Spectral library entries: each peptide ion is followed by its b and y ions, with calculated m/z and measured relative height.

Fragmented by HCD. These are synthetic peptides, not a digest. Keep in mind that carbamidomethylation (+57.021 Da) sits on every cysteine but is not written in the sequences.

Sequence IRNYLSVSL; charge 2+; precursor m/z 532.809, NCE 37
132.102:60 y1
219.134:100 y2
270.192:8 b2
318.202:1 y3
374.211:6 b6^2
384.235:9 b3
467.261:2 b8^2
547.299:31 b4
660.383:32 b5
747.415:91 b6
846.483:26 b7
933.515:10 b8
951.526:2 y8

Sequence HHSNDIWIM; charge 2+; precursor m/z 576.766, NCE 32
150.058:21 y1
263.142:24 y2
275.125:26 b2
296.117:8 b5^2
362.157:1 b3
445.699:15 b7^2
449.222:1 y3
476.200:1 b4
502.241:2 b8^2
591.227:39 b5
704.311:100 b6
890.390:64 b7
1003.474:2 b8

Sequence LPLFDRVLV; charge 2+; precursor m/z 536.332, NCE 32
118.086:5 y1
211.144:39 b2
231.170:5 y2
324.228:5 b3
371.716:2 b6^2
421.250:21 b7^2
477.792:4 b8^2
479.790:94 y8^2
486.340:6 y4
601.367:18 y5
742.425:2 b6
748.435:100 y6
841.493:10 b7
861.519:84 y7
954.577:3 b8
958.572:37 y8

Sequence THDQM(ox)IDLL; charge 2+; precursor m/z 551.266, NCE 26
132.102:20 y1
239.114:3 b2
245.186:20 y2
315.121:8 b5^2
354.141:2 b3
360.213:3 y3
371.663:8 b6^2
429.177:53 b7^2
482.199:5 b4
485.719:6 b8^2
629.235:29 b5
742.319:20 b6
857.346:100 b7
970.430:38 b8

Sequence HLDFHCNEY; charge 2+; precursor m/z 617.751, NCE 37
182.081:22 y1
251.150:91 b2
325.656:36 b5^2
366.177:52 b3
405.671:32 b6^2
462.693:31 b7^2
513.246:100 b4
527.214:9 b8^2
650.305:53 b5
722.256:11 y5
810.335:6 b6
924.378:5 b7

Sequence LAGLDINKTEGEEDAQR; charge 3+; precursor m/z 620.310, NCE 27
175.119:3 y1
185.128:31 b2
242.150:20 b3
303.178:1 y2
355.234:3 b4
374.215:8 y3
470.261:4 b5
489.242:6 y4
581.770:5 y10^2
618.284:8 y5
638.792:16 y11^2
695.334:16 y12^2
747.327:2 y6
752.847:51 y13^2
804.348:14 y7
809.389:9 y14^2
837.900:100 y15^2
873.419:41 y16^2
933.391:6 y8
1034.438:10 y9
1162.533:2 y10
1276.576:2 y11

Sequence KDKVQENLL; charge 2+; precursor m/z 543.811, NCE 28
132.102:27 y1
244.129:20 b2
245.186:43 y2
359.229:4 y3
364.701:6 b6^2
372.224:13 b3
421.722:45 b7^2
471.293:23 b4
478.264:100 b8^2
488.271:5 y4
599.351:26 b5
616.330:9 y5
715.398:4 y6
728.394:40 b6
842.437:82 b7
955.521:36 b8
958.520:27 y8

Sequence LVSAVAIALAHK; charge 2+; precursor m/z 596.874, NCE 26
147.113:5 y1
213.160:52 b2
284.172:10 y2
300.192:12 b3
355.209:10 y3
371.229:25 b4
411.763:4 y8^2
447.282:3 y9^2
468.293:11 y4
470.297:14 b5
490.798:61 y10^2
539.330:22 y5
540.332:17 y11^2
541.334:10 b6
652.414:26 y6
654.419:4 b7
723.451:66 y7
725.456:3 b8
822.520:29 y8
838.540:1 b9
893.557:13 y9
909.577:1 b10
980.589:100 y10
1046.636:2 b11
1079.657:3 y11

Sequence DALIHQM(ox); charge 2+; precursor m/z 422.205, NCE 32
166.053:44 y1
187.071:60 b2
294.112:44 y2
300.155:9 b3
329.173:7 y5^2
431.171:100 y3
544.255:58 y4
657.339:37 y5